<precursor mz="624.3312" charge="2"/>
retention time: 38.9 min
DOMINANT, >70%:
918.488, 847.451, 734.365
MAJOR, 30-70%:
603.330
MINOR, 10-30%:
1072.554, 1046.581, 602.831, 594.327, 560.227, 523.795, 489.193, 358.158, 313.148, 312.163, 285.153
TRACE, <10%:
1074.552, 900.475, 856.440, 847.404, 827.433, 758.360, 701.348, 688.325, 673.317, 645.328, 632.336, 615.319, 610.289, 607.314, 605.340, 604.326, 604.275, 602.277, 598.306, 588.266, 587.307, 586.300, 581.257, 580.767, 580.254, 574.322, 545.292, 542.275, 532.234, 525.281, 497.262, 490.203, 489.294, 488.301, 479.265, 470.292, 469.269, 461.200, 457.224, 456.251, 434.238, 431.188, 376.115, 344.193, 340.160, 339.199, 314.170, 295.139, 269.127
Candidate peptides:
1. [+43.0058]-GTKALMDEIVK | 0.45
2. GTK[+43.0058]ALMDEIVK | 0.40
The fragments leave the site open.
Explained peaks (best match):
y4+: 488.30
y5+: 603.33
y6+: 734.37
y7+: 847.45
y8+: 918.49
y9+: 1046.58
y9++: 523.80
y10++: 574.32
b6+: 645.33
y4-H2O+: 470.29
y5-NH3+: 586.30
y8-H2O+: 900.48
b3-H2O+: 312.16
b3-NH3+: 313.15
b5-NH3+: 497.26
b10-H2O++: 542.28
p-H2O++: 615.32
int. DEI: 358.16
int. MDE: 376.12
int. ALMD: 431.19
int. DEIV: 457.22

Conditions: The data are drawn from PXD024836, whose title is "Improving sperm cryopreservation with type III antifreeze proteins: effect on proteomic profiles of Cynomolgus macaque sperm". The sample: organism: Macaca fascicularis; material: sperm. Proteins were proteolysed with trypsin. Data acquired on timsTOF Pro.